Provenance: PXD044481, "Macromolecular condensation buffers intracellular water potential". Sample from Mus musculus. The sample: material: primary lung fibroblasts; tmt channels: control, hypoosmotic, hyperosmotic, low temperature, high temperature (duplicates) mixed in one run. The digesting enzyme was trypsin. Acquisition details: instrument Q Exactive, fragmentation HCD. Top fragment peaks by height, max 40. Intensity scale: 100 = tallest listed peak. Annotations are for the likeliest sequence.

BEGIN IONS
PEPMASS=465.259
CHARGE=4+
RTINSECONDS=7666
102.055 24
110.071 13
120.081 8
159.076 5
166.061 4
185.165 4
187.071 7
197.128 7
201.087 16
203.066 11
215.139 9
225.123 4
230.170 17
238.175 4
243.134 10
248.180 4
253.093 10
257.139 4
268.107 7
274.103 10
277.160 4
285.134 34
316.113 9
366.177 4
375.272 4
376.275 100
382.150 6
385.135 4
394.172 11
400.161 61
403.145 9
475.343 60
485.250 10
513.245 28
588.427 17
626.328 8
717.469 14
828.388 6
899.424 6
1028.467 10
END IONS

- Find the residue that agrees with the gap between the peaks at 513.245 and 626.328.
  gap=113.083; residue=leucine or isoleucine (L/I); residue mass=113.084

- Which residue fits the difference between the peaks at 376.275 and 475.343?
  For a gap of 99.068, the match is valine (V), with residue mass 99.068.

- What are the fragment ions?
  376.275	y(1)
400.161	b(3)
475.343	y(2)
285.134	b(2)
513.245	b(4)
102.055	imm E
588.427	y(3)
230.170	tag ion
201.087	internal AE
717.469	y(4)
110.071	imm H
203.066	internal SD
274.103	internal SDA
243.134	internal EI
253.093	internal HD
1028.467	b(9)
485.250	a(4)
403.145	internal SDAE
215.139	internal EI-CO
316.113	internal DAE
626.328	b(5)
120.081	imm F
187.071	internal DA
899.424	b(8)
382.150	b(3)-H2O
828.388	b(7)
159.076	internal DA-CO
257.139	a(2)
366.177	internal HDI
238.175	y(2)^2+
225.123	internal EI-H2O

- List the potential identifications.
  FHDIISDAEIEIVK[+229.1629] (near certain, 99%)

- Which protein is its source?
  Prolyl 4-hydroxylase subunit alpha-1 (P4ha1, Q60715), residues 340 to 353.

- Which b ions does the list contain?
  b2, b3, b4, b5, b7, b8 and b9.

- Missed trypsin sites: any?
  The peptide contains none.